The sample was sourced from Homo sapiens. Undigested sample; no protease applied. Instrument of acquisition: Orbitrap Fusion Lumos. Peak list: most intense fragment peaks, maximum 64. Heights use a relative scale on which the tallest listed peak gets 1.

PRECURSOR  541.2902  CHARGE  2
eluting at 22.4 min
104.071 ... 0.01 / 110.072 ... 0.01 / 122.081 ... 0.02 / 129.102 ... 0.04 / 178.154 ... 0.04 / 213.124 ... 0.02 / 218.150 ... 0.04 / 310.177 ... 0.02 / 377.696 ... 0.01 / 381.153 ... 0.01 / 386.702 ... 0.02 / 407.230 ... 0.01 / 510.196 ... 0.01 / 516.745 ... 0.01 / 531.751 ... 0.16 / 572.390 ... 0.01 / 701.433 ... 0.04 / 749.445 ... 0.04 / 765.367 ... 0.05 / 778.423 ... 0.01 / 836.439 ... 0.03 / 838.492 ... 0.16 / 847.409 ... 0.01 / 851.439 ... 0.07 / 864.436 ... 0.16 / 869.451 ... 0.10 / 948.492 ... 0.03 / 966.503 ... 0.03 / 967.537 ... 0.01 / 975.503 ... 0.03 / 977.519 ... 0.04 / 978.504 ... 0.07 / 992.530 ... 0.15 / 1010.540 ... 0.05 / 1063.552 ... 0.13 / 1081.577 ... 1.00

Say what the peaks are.
218.15 = y2, 572.39 = y5, 701.43 = y6, 838.49 = y7, 967.54 = y8, 381.15 = b3, 510.20 = b4, 765.37 = b6, 864.44 = b7, 992.53 = b8, 847.41 = b7-NH3, 975.50 = b8-NH3, 836.44 = a7, 1081.58 = prec, 110.07 = Imm-H

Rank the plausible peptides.
NEHERVVKA, 0.99

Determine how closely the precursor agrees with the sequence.
Error in ppm: -1.6 (calculated m/z 541.2911).

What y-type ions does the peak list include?
y2, y5, y6, y7 and y8.

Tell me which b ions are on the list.
b3, b4, b6, b7 and b8.

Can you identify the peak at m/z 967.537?
mz=967.537; ion=y8; description=the last 8 residues (EHERVVKA), charge 1+